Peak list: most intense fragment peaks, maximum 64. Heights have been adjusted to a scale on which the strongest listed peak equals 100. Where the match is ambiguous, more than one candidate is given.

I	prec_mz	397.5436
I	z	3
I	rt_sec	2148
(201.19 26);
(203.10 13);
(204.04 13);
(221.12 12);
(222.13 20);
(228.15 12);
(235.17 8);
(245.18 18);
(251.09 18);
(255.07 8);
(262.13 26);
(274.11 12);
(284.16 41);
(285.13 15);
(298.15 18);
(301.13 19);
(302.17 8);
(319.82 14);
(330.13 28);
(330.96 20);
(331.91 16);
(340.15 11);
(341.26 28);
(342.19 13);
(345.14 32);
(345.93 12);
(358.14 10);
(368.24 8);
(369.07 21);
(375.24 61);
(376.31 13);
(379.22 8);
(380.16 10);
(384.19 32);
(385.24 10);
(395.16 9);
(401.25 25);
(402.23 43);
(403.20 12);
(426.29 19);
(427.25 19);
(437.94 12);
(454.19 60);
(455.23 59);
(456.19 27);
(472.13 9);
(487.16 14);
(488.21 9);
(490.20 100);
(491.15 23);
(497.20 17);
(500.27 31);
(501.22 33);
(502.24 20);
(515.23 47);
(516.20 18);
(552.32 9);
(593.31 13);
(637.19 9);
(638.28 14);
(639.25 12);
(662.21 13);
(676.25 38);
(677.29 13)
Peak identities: 262.13 is y2 +SR; 375.24 is y3 +L; 490.20 is y4 +D; 676.25 is y5 +W; 395.16 is y6^2 +L; 301.13 is b3 +KGD; 402.23 is b4 +T; 515.23 is b5 +L; 358.14 is y3-NH3; 384.19 is b4-H2O; 376.31 is y3 13C; 385.24 is b4-H2O 13C; 403.20 is b4 13C; 491.15 is y4 13C; 516.20 is b5 13C; 677.29 is y5 13C
Proposed sequence: KGDTLWDLSR (high)
Mods: none; Elemental formula: C52H83N15O17; Share of listed intensity explained: 35%; Bond coverage: 6 of 9; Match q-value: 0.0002; From protein: Probable peptidoglycan endopeptidase LytE (lytE, P54421); Residues: 32-41; Neutral mass: 1189.609 Da; Stretches of unproven order: K1-D3, S9-R10

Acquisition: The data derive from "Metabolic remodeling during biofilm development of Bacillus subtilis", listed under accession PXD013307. The sample under study is from Bacillus subtilis subsp. subtilis NCIB 3610 = ATCC 6051 = DSM 10. Sample conditions: strain: NCIB 3610; material: pellicle biofilm cells; time: 28 h. Proteolysis: trypsin. The fragmentation method was HCD. Low-resolution MS/MS; allow 0.5 m/z on fragment masses.